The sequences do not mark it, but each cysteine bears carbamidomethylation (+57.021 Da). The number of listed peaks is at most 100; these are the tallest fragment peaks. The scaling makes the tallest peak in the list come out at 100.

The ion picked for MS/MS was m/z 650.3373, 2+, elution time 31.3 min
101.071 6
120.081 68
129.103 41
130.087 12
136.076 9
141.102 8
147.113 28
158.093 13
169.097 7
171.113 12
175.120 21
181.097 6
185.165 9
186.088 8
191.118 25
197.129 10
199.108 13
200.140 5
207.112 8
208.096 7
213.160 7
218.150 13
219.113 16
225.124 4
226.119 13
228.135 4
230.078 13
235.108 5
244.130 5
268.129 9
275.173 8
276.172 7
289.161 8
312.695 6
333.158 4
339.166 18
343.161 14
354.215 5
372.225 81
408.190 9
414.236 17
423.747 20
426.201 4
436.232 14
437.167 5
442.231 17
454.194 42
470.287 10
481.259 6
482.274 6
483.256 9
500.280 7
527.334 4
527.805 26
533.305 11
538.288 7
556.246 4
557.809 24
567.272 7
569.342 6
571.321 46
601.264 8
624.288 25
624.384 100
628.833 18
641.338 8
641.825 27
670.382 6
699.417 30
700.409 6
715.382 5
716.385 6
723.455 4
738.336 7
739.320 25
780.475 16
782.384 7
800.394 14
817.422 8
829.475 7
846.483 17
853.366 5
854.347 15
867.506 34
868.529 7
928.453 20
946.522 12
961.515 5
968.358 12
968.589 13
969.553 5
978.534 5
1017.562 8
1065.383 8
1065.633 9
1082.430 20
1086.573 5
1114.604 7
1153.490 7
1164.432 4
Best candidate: [Gln->pyro-Glu]-QLNDFKAQPGAK (prob. 99%)
Calculated mass: 1298.6619 Da; Mass error: -1.4 ppm; Share of listed intensity explained: 44%; Bond coverage: 10 of 11; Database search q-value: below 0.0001; Observed mass: 1298.660 Da
Matched peaks: {"101.071": "Q immonium", "120.081": "F immonium", "129.103": "y1-H2O", "130.087": "y1-NH3", "147.113": "y1", "197.129": "a2", "200.140": "y2-H2O", "207.112": "b2-H2O", "208.096": "b2-NH3", "218.150": "y2", "225.124": "b2", "226.119": "int PGA", "275.173": "y3", "339.166": "b3", "343.161": "int LND", "354.215": "y4-H2O", "372.225": "y4", "423.747": "y8++", "426.201": "a4", "437.167": "b4-NH3", "454.194": "b4", "481.259": "y9++", "483.256": "y5-NH3", "500.280": "y5", "571.321": "y6", "601.264": "b5", "641.338": "prec-H2O++", "641.825": "prec-NH3++", "699.417": "y7", "782.384": "b7-H2O", "800.394": "b7", "846.483": "y8", "928.453": "b8", "961.515": "y9"}

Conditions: Organism(s): Burkholderia sp. H5.7(2011). The sample: strain: SRS-46; genome: SAMN08567954; material: cells; treatment: untreated (no uranium); dose: 0 µM uranium; time: 1 day; medium: 4 M medium with 0.04% yeast extract. The proteins had been digested by trypsin. Acquisition was done on Q Exactive.